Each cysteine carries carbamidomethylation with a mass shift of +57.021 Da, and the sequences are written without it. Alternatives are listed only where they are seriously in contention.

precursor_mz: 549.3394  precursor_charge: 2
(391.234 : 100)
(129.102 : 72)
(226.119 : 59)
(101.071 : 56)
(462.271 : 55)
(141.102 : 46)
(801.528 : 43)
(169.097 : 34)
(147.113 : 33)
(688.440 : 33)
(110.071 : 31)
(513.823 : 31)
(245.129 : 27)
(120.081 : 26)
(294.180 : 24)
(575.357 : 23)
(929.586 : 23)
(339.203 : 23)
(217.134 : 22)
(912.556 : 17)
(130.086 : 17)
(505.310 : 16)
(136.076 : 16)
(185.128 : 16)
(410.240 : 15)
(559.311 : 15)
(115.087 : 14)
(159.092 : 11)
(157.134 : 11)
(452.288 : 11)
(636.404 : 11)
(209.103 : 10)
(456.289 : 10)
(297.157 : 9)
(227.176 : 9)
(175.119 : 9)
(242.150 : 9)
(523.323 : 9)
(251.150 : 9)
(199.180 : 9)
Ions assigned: 391.234 (y3), 129.102 (y1-H2O), 226.119 (int PQ), 101.071 (immonium Q), 462.271 (y4), 141.102 (a2), 801.528 (y7), 169.097 (b2), 147.113 (y1), 688.440 (y6), 513.823 (y9++), 245.129 (int PF), 120.081 (immonium F), 294.180 (y2), 575.357 (y5), 929.586 (y8), 339.203 (int PQL), 217.134 (int PF-CO), 912.556 (y8-NH3), 130.086 (y1-NH3), 505.310 (b5-H2O), 185.128 (int IA), 410.240 (b4), 157.134 (int IA-CO), 452.288 (int PQLL), 636.404 (b6), 297.157 (b3), 227.176 (int LL), 242.150 (int QL), 523.323 (b5), 199.180 (int LL-CO)
Proposed sequence: APQLLIAPFK
P(correct): 0.99
Mods: none
Elemental formula: C54H88N12O12
Theoretical neutral mass: 1096.6645 Da
Precursor mass error: -0.2 ppm
Backbone bonds with an ion: 9 of 9
Source protein: Prolyl 4-hydroxylase subunit alpha-2 (P4HA2, O15460)
Residues: 319-328
Protein's organism: Homo sapiens
Precursor neutral mass: 1096.664 Da

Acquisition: This one is from Homo sapiens. Conditions of this sample: strain: U2OS; material: cells. Digested with trypsin. Which instrument? Q Exactive.